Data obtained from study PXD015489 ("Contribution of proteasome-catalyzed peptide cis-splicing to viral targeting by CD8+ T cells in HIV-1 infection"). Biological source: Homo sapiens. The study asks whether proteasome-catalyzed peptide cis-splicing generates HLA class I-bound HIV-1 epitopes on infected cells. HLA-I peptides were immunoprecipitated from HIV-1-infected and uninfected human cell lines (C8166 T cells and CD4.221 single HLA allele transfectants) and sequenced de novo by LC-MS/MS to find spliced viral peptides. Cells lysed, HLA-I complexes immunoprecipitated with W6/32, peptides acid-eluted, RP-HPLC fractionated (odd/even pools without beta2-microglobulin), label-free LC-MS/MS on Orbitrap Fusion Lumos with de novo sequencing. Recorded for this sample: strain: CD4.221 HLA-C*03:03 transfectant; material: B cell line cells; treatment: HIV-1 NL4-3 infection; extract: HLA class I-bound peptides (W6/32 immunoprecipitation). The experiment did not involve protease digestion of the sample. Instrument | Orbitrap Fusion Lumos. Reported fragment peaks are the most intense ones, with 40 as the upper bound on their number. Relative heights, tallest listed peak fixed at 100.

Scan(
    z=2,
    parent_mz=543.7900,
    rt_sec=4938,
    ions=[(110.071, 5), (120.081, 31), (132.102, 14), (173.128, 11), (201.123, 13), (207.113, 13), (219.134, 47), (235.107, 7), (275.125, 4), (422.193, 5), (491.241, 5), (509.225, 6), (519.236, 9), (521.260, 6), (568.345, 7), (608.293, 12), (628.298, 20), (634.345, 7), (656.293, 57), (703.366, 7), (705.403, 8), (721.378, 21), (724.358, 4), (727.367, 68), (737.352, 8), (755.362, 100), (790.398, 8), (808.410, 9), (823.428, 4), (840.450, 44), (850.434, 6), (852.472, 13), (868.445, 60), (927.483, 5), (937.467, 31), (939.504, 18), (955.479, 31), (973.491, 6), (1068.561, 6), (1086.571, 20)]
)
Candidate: FSFHHVLSL
Reliability: confident, 99%
Could also be: none found
Modified residues: none; Cleavages seen: 8 of 8; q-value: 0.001; Protein: Integrin beta-7 (ITGB7, P26010); Protein positions: 227-235; Organism: Homo sapiens; Residues the ladder does not order: none
Peak labels:
immonium H 110.071
immonium F 120.081
y1 132.102
y2-18 201.123
a2 207.113
y2 219.134
b2 235.107
int HH 275.125
int FHH 422.193
a4 491.241
int SFHH 509.225
b4 519.236
int FHHV 521.260
y5 568.345
a5 628.298
b5 656.293
y6 705.403
a6 727.367
b6-18 737.352
b6 755.362
a7 840.450
b7-18 850.434
y7 852.472
b7 868.445
a8 927.483
b8-18 937.467
y8 939.504
b8 955.479
prec 1086.571